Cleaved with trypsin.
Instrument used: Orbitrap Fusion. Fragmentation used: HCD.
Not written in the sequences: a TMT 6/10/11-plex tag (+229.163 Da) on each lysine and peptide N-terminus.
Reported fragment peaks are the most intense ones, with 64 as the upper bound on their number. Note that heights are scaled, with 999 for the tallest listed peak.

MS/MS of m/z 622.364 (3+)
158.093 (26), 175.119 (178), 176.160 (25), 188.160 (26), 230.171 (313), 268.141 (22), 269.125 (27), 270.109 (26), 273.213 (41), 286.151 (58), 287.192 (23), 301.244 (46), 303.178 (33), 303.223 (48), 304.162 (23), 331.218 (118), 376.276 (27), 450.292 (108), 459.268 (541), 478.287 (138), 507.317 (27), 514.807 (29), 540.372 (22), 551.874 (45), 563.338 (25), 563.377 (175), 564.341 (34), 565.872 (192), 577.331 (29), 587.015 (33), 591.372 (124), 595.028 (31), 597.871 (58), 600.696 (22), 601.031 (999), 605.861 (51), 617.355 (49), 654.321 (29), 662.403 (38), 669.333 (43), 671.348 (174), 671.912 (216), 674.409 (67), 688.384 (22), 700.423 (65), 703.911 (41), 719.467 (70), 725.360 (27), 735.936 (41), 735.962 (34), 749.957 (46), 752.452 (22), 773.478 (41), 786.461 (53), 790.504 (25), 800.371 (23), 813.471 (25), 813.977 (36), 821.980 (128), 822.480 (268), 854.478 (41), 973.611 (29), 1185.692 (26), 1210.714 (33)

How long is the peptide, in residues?
A total of 12 residues.

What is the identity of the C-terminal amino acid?
R = arginine.

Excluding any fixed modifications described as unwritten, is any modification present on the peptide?
Yes, this peptide has oxidation on M4.

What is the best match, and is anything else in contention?
TFIM[+15.9949]VKPDGVQR
Confidence: 0.99
Lower-ranked matches: none close

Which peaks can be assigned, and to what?
601.031  precursor-CH4SO^3
459.268  y4
230.171  whole tag
175.119  y1
563.377  a3
671.348  y6
478.287  b2
591.372  b3
331.218  b1
450.292  a2
674.409  b4-CH4SO
597.871  b6^2
286.151  y2-NH3
303.223  a1
773.478  b5-CH4SO
703.911  b8^2
564.341  y8^2
303.178  y2
1210.714  y9-CH4SO
654.321  y6-NH3
514.807  y7^2
270.109  int. PDG
158.093  y1-NH3

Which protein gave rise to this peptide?
Nucleoside diphosphate kinase (awd, P08879), residues 8 to 19.

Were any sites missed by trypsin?
Zero.

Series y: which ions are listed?
y1, y2, y4, y6, y7 and y8.